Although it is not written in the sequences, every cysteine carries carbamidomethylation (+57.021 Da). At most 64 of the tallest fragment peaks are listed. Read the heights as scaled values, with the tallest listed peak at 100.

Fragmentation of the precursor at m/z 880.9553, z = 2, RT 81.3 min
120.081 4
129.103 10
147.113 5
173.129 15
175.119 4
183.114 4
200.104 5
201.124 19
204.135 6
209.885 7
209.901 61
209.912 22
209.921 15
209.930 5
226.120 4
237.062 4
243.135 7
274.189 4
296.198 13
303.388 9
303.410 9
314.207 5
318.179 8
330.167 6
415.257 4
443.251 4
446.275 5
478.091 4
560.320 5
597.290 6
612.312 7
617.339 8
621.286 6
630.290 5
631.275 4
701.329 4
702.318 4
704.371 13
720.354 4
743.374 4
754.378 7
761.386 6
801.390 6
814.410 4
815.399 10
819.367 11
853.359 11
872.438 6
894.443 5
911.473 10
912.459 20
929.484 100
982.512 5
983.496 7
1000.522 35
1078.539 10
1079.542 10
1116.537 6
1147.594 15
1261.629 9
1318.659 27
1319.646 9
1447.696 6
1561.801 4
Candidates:
1) LSLEGNFAPQSGNKNGK, 99%
Chemical formula: C75H121N23O26; Share of listed intensity explained: 63%; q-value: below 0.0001; Organism: Drosophila melanogaster; Measured neutral mass: 1759.896 Da
Peak identities:
- y1, 147.113
- y2, 204.135
- y3, 318.179
- y4, 446.275
- y5, 560.320
- y6, 617.339
- y7, 704.371
- y10, 1000.522
- y11, 1147.594
- y12, 1261.629
- y13, 1318.659
- y14, 1447.696
- b2, 201.124
- b3, 314.207
- b4, 443.251
- b7, 761.386
- b9, 929.484
- y1-H2O, 129.103
- y10-H2O, 982.512
- y10-NH3, 983.496
- b2-H2O, 183.114
- b3-H2O, 296.198
- b6-NH3, 597.290
- b7-H2O, 743.374
- b8-H2O, 814.410
- b8-NH3, 815.399
- b9-H2O, 911.473
- b9-NH3, 912.459
- a2, 173.129
- a4, 415.257
- prec-NH3^2, 872.438
- internal-PQ, 226.120
- internal-LE, 243.135
- internal-SLE, 330.167
- internal-PQSGNK, 612.312
- immonium F, 120.081

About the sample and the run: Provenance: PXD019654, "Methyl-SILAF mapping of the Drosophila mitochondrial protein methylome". The sample derives from Drosophila melanogaster. Proteins were digested with trypsin. Precursors were fragmented using HCD.